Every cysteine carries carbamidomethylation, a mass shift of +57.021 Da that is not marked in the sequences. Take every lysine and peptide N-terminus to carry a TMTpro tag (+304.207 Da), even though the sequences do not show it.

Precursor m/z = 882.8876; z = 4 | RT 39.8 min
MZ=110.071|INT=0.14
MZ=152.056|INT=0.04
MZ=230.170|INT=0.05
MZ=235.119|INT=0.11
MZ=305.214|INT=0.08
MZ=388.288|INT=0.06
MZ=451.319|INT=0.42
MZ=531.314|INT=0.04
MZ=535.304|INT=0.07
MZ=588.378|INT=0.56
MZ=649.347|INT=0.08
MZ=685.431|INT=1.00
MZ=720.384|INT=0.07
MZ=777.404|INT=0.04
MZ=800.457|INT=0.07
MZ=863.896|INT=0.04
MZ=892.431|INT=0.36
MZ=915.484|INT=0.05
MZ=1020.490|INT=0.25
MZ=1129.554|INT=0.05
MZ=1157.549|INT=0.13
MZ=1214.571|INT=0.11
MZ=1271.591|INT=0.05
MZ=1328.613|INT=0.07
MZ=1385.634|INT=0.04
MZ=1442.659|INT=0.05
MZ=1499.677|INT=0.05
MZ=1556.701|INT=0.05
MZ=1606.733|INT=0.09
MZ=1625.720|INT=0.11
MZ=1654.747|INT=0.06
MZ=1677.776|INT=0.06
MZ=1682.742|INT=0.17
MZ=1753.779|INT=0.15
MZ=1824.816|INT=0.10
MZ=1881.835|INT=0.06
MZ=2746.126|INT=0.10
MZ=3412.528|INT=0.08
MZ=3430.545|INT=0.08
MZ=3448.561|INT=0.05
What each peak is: [(451.32, "y1"), (588.38, "y2"), (685.43, "y3"), (800.46, "y4"), (915.48, "y5"), (1606.73, "y13"), (1677.78, "y14"), (535.30, "b2"), (649.35, "b3"), (720.38, "b4"), (777.40, "b5"), (892.43, "b6"), (1020.49, "b7"), (1157.55, "b8"), (1214.57, "b9"), (1271.59, "b10"), (1328.61, "b11"), (1385.63, "b12"), (1442.66, "b13"), (1499.68, "b14"), (1556.70, "b15"), (1625.72, "b16-H3PO4"), (1682.74, "b17-H3PO4"), (1753.78, "b18-H3PO4"), (1824.82, "b19-H3PO4"), (1881.84, "b20-H3PO4"), (2746.13, "b29-H3PO4"), (1129.55, "a8"), (235.12, "int. PH"), (110.07, "H immonium"), (305.21, "tag ion")]
First choice: TENAGDQHGGGGGGGS(+79.97)GAAGGGGGENYDDPHK (0.99)
Formula: C127[13C]14H213N42[15N]4O58P
Monoisotopic mass: 3527.5221 Da
Mass error: -0.2 ppm
Explained intensity: 90%
Bonds covered: 21 of 31
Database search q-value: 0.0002
Protein match: Heterogeneous nuclear ribonucleoprotein L (Hnrnpl, Q8R081)
Organism: Mus musculus
Observed mass: 3527.521 Da
Residues the ladder does not order: T1-E2, S16-A18, G20-Y27

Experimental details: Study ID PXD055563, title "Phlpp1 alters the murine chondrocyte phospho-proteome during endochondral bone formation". Species of origin: Mus musculus. Experimental condition: material: chondrocytes; extract: phosphopeptide enriched (Fe-NTA); fraction: 04. Peptides were generated by digestion with trypsin. Data acquired on Orbitrap Fusion Lumos.